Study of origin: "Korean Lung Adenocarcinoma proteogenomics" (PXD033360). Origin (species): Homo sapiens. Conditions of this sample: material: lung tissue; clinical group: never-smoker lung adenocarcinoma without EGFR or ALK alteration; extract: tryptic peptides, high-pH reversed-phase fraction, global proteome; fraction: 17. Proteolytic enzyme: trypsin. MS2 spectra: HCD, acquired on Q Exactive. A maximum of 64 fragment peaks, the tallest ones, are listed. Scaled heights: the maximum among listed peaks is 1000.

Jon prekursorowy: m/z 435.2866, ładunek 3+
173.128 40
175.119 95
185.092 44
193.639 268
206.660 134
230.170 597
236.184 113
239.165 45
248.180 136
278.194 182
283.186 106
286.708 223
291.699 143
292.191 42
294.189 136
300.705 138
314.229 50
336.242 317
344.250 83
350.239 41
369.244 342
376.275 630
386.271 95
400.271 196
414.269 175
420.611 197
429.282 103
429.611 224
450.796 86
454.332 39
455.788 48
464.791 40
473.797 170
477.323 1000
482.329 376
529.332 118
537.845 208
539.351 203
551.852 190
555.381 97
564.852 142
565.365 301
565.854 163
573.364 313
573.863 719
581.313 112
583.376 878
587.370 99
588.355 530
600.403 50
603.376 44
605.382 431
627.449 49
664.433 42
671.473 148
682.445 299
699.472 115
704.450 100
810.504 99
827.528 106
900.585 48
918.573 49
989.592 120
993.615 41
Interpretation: [TMT6plex]-RLTVQTK[TMT6plex] (firm)
Modified residues: a TMT 6/10/11-plex tag on the N-terminus and a TMT 6/10/11-plex tag on K7 | Matched intensity: 56% | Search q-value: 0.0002 | Measured neutral mass: 1302.838 Da
Assignments:
ion	m/z
y1	376.28
y2	477.32
y2 2+	239.17
y3	605.38
y4	704.45
y6	918.57
b1	386.27
b1 2+	193.64
b3	600.40
b3 2+	300.71
b4	699.47
b4 2+	350.24
b5	827.53
b5 2+	414.27
b6 2+	464.79
y3-H2O	587.37
y3-NH3	588.36
y3-H2O 2+	294.19
b2-NH3	482.33
b3-NH3	583.38
b3-H2O 2+	291.70
b3-NH3 2+	292.19
b4-NH3	682.45
b5-NH3	810.50
b6-H2O 2+	455.79
a4	671.47
parent-H2O 3+	429.28
parent-NH3 3+	429.61
cleaved tag	230.17